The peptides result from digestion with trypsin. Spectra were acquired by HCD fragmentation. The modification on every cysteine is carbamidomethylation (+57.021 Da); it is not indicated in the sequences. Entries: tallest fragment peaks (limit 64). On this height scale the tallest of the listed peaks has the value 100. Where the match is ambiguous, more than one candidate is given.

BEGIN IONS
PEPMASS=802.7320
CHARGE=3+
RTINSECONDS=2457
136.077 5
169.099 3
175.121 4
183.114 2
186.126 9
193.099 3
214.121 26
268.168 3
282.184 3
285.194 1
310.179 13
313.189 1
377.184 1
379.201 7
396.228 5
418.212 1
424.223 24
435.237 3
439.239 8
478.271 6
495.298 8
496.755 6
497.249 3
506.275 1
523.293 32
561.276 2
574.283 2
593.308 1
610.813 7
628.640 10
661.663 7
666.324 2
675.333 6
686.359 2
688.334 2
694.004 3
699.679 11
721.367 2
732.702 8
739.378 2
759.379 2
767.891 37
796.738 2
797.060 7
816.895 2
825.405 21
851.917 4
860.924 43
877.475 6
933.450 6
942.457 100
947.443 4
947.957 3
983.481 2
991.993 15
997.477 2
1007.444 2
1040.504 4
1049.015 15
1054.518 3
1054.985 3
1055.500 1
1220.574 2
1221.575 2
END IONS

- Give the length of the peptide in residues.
  It contains 21 residues.

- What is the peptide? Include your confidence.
  (-17.03)-QVVNVYADGKEVEDRQSAPYR
Assignment confidence: 0.99
Next best: nothing close

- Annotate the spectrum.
  - 175.12: y1
- 435.24: y3
- 506.28: y4
- 593.31: y5
- 721.37: y6
- 877.48: y7
- 439.24: y7++
- 496.76: y8++
- 561.28: y9++
- 610.81: y10++
- 675.33: y11++
- 739.38: y12++
- 767.89: y13++
- 825.41: y14++
- 860.92: y15++
- 942.46: y16++
- 991.99: y17++
- 1049.02: y18++
- 699.68: y18+++
- 732.70: y19+++
- 310.18: b3
- 424.22: b4
- 523.29: b5
- 686.36: b6
- 418.21: y3-NH3
- 666.32: y11-H2O++
- 759.38: y13-NH3++
- 816.90: y14-NH3++
- 851.92: y15-H2O++
- 933.45: y16-H2O++
- 983.48: y17-NH3++
- 193.10: b2-H2O
- 1040.50: b10-NH3
- 183.11: a2
- 282.18: a3
- 396.23: a4
- 495.30: a5
- 796.74: precursor-H2O+++
- 797.06: precursor-NH3+++
- 169.10: internal AP
- 186.13: internal GK
- 214.12: internal VN
- 313.19: internal VVN
- 377.18: internal NVY
- 136.08: immonium Y